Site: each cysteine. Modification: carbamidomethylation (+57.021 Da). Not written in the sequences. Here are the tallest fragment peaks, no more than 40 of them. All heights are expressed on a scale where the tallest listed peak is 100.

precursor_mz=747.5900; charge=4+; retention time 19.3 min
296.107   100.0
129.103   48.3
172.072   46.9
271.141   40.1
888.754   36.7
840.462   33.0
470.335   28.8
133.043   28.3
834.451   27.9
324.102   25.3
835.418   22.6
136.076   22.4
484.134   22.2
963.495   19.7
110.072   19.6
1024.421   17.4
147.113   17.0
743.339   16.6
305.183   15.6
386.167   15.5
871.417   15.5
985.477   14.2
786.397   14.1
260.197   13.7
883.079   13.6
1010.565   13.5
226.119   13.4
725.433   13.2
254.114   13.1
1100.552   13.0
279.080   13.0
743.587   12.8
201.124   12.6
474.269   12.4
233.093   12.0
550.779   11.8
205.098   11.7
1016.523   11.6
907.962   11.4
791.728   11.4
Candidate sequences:
1) CYCMTDDKVDKTLEQHENFVEVAR (high)
Chemical formula: C125H195N35O44S3 | Theoretical neutral mass: 2986.3259 Da | Precursor mass error: +1.7 ppm | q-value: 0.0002
Assigned peaks: 110.072 (Imm-H) | 133.043 (a1) | 136.076 (Imm-Y) | 296.107 (a2) | 324.102 (b2) | 474.269 (y4) | 484.134 (b3) | 550.779 (y9++) | 743.339 (prec-NH3++++) | 743.587 (prec-NH3++++ iso1) | 786.397 (y13++) | 791.728 (y20+++) | 834.451 (y7) | 835.418 (y21+++) | 888.754 (y22+++) | 907.962 (y15++) | 963.495 (y8) | 1100.552 (y9)
Looks chimeric with: NGVDINTCNQNGLNGLHLASK/3 at m/z 747.04, with 147.113 (y1) | 172.072 (b2) | 271.141 (b3) | 305.183 (y3) | 386.167 (b4) | 725.433 (y7)

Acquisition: Digestion of the proteins employed trypsin. MS/MS acquired on Q Exactive Plus.